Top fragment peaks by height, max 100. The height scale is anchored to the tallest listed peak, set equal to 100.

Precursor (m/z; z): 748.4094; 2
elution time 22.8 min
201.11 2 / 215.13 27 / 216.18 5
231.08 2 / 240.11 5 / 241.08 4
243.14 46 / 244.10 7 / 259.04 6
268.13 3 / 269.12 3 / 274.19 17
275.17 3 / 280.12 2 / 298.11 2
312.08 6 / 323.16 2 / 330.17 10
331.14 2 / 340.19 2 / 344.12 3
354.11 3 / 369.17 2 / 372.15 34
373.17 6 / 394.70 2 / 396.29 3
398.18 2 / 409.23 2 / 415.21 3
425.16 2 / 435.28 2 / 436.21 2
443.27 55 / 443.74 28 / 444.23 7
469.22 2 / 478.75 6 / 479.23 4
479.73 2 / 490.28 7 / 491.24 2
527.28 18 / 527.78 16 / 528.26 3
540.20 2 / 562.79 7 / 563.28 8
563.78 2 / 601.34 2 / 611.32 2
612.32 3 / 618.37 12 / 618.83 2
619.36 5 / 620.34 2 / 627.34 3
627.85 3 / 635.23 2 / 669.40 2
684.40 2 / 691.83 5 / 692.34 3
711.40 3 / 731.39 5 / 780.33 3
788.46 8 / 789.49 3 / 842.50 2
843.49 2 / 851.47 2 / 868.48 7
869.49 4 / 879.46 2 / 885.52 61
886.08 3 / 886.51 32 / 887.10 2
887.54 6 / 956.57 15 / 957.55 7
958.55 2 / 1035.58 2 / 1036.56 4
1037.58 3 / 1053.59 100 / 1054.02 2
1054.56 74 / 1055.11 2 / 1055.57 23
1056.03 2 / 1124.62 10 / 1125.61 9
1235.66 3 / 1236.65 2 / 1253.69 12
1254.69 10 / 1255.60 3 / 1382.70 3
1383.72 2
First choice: IEEAPAPGIKSEVR, 99%
Chemical formula: C65H110N18O22
Mass error: +0.0 ppm
Share of listed intensity explained: 57%
Bonds covered: 11 of 13
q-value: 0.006
Protein: Methylcrotonoyl-CoA carboxylase subunit alpha, mitochondrial (MCCC1, Q96RQ3)
Position in protein: 286-299
Species: Homo sapiens
Precursor neutral mass: 1494.804 Da
Peptide ends: one end was not made by the enzyme
Order not fixed by the main ion series: S11-E12, V13-R14
Fragment matches: y10 (1053.59), y8 (885.52), b2 (243.14), b3 (372.15), y8(2+) (443.74), a2 (215.13), y10(2+) (527.28), y2 (274.19), y9 (956.57), y12 (1253.69), y5 (618.37), y12 iso1 (1254.69), y11 (1124.62), y7 (788.46), y11(2+) (562.79), y4 (490.28), y8-17 (868.48), y9 iso1 (957.55), y9(2+) (478.75), b3 iso1 (373.17), y13(2+) (691.83), y6 (731.39), y8-17 iso1 (869.49), y10-17 (1036.56), y7 iso1 (789.49), a3 (344.12), y12-18 (1235.66), y10-17 iso1 (1037.58), y13 (1382.70), y12(2+) (627.34), a4 (415.21), b3-18 (354.11), b6 (611.32), b5 (540.20), y13 iso1 (1383.72), y4 iso1 (491.24), b4-18 (425.16), y10-18 (1035.58)

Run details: Species: Homo sapiens. Proximity labeling with split TurboID in HEK293A cells co-transfected with NTD-RRP1B and CTD-PP1g, labeled with biotin for 4 h, to identify proteins near the RRP1B–PP1γ complex. Biotinylated proteins were affinity-purified and either digested on-bead or separated by SDS-PAGE. Experimental condition: strain: HEK293A; material: cells; genotype: co-transfected NTD-RRP1B and CTD-PP1g split TurboID; treatment: biotin labeling; time: 4 h biotin labeling; extract: streptavidin affinity purification, on-bead digestion. The peptides come from proteins digested with trypsin. These are HCD spectra acquired on LTQ Orbitrap. MS2 resolution: low (0.5 m/z tolerance).